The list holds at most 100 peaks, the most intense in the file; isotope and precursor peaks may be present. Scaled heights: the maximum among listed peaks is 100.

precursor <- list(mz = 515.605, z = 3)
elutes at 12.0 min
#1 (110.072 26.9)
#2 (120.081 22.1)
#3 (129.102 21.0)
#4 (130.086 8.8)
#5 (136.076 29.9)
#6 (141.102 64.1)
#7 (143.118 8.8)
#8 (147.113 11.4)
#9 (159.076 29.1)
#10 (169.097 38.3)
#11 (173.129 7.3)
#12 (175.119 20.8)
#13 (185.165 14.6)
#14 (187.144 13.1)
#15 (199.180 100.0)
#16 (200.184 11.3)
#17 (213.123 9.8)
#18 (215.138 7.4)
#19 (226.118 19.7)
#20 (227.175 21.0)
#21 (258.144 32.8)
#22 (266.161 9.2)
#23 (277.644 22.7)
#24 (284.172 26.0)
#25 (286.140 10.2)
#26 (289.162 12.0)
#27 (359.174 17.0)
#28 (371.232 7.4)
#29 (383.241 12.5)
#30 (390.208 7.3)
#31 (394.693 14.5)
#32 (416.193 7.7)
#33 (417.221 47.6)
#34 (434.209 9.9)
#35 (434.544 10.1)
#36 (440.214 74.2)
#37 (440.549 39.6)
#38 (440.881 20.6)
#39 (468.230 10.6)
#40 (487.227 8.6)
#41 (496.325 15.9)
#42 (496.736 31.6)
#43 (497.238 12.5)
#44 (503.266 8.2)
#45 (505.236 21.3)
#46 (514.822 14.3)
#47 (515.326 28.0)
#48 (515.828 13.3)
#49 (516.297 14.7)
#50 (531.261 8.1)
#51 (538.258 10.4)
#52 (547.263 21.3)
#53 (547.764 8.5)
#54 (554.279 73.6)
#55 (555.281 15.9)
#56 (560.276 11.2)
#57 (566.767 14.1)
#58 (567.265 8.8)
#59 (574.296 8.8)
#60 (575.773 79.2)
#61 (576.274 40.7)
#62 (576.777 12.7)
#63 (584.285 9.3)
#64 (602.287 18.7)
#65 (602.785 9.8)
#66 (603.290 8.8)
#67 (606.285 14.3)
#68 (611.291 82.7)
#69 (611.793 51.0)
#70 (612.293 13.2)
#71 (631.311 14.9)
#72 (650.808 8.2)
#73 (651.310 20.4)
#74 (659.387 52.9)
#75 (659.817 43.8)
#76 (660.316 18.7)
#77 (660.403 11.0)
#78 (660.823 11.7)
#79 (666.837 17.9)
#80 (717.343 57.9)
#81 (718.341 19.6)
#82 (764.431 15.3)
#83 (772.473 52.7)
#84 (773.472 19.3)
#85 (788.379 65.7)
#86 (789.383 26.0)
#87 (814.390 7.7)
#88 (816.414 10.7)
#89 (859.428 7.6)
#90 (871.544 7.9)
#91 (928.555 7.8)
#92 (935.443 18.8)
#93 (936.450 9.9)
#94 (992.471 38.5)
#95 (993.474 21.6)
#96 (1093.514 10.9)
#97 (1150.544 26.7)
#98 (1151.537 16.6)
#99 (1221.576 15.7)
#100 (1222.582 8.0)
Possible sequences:
- LIPAGTGFAYHQNR (0.99)
Modified residues: none
Elemental formula: C70H105N21O19
Monoisotopic mass: 1543.7896 Da
Intensity explained: 71%
Backbone bonds with an ion: 12 of 13
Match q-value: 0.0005
Residues the ladder does not order: none
Peak annotations: immonium H = 110.072 | immonium F = 120.081 | immonium Y = 136.076 | int. PA-28 = 141.102 | int. GT = 159.076 | int. PA = 169.097 | y1 = 175.119 | a2 = 199.180 | a2 isotope = 200.184 | int. PAG = 226.118 | b2 = 227.175 | y4^2 = 277.644 | y2 = 289.162 | y5^2 = 359.174 | y6^2 = 394.693 | y3 = 417.221 | y12^3 = 440.214 | y12^3 isotope = 440.549 | y12^3 2nd isotope = 440.881 | y7^2 = 468.230 | y8^2 = 496.736 | y8^2 isotope = 497.238 | y9-18^2 = 538.258 | y9^2 = 547.263 | y9^2 isotope = 547.764 | y4 = 554.279 | y4 isotope = 555.281 | y10-18^2 = 566.767 | y10-18^2 isotope = 567.265 | y10^2 = 575.773 | y10^2 isotope = 576.274 | y10^2 2nd isotope = 576.777 | y11-18^2 = 602.287 | y11-18^2 isotope = 602.785 | y11-18^2 2nd isotope = 603.290 | y11^2 = 611.291 | y11^2 isotope = 611.793 | y11^2 2nd isotope = 612.293 | y12-18^2 = 650.808 | y12-17^2 = 651.310 | y12^2 = 659.817 | y12^2 isotope = 660.316 | y12^2 2nd isotope = 660.823 | y5 = 717.343 | y5 isotope = 718.341 | y6 = 788.379 | y6 isotope = 789.383 | y7 = 935.443 | y7 isotope = 936.450 | y8 = 992.471 | y8 isotope = 993.474 | y9 = 1093.514 | y10 = 1150.544 | y10 isotope = 1151.537 | y11 = 1221.576 | y11 isotope = 1222.582

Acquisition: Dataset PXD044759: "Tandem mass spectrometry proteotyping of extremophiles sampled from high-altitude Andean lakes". Environmental isolates cultivated from high-altitude Andean lakes were identified by tandem mass spectrometry proteotyping and compared with 16S rRNA gene sequencing. This dataset holds the shotgun proteome of isolate SS13, a potential new genus related to Chromatiaceae/Alteromonadaceae, searched against a Rheinheimera pan-proteome and its own genome-derived database. Sample details: organism: unclassified Chromatiaceae bacterium; strain: isolate SS13; material: cells. Digestion enzyme: trypsin. Tandem mass spectra were obtained on Q Exactive HF.